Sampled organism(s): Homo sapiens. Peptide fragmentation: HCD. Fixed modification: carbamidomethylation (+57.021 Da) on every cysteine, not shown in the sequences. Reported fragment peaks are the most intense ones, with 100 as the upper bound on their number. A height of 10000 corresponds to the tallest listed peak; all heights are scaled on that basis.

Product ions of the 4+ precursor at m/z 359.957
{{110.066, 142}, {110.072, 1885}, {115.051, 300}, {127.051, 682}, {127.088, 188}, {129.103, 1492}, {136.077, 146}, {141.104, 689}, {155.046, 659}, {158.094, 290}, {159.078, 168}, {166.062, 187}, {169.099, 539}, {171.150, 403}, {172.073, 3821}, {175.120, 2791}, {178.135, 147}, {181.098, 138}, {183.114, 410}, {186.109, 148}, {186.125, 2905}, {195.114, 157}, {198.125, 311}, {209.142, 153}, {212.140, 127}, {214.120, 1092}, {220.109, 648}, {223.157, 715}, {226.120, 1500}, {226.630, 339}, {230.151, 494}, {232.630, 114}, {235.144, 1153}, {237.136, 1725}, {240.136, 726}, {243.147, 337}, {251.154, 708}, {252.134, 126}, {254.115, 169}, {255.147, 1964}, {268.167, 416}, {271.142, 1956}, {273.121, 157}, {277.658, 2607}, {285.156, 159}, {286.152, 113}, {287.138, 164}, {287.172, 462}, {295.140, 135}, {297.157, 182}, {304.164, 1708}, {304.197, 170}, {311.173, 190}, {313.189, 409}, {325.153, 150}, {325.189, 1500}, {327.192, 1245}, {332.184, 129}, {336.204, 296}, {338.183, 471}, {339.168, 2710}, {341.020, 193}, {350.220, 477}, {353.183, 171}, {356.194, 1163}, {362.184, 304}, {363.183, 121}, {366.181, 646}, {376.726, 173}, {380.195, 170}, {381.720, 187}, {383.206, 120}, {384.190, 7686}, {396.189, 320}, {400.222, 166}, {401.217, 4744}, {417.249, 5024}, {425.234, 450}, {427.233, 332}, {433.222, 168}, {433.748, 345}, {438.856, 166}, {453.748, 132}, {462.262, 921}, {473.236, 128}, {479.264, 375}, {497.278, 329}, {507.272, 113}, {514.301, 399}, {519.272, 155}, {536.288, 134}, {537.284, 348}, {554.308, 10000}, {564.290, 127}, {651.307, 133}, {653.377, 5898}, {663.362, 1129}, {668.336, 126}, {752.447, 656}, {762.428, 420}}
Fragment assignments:
175.120 y1+
304.164 y2+
417.249 y3+
554.308 y4+
277.658 y4++
653.377 y5+
327.192 y5++
752.447 y6+
376.726 y6++
433.748 y7++
462.262 y8++
230.151 b2+
287.172 b3+
401.217 b4+
514.301 b5+
158.094 y1-NH3+
286.152 y2-H2O+
287.138 y2-NH3+
400.222 y3-NH3+
537.284 y4-NH3+
425.234 y7-NH3++
453.748 y8-NH3++
212.140 b2-H2O+
383.206 b4-H2O+
384.190 b4-NH3+
497.278 b5-NH3+
668.336 b7-NH3+
159.078 internal-TG
172.073 internal-GN
186.125 internal-NV-CO
209.142 internal-VH-CO
214.120 internal-NV
223.157 internal-HI-CO
237.136 internal-VH
251.154 internal-HI
271.142 internal-GNV
273.121 internal-TGN
285.156 internal-GNL
313.189 internal-NVV
336.204 internal-VVH
350.220 internal-VHI
362.184 internal-HIE-H2O
380.195 internal-HIE
479.264 internal-VHIE
110.072 immonium H
Putative peptide: KTGNLGNVVHIER
Confidence in the match: almost certain
Modified residues: none; Molecular formula: C61H105N21O19; Calculated monoisotopic mass: 1435.7896 Da; From protein: Ribosomal protein eL22-like (RPL22L1, Q6P5R6); Location: 47-59; Taxon: Homo sapiens; Neutral mass: 1435.799 Da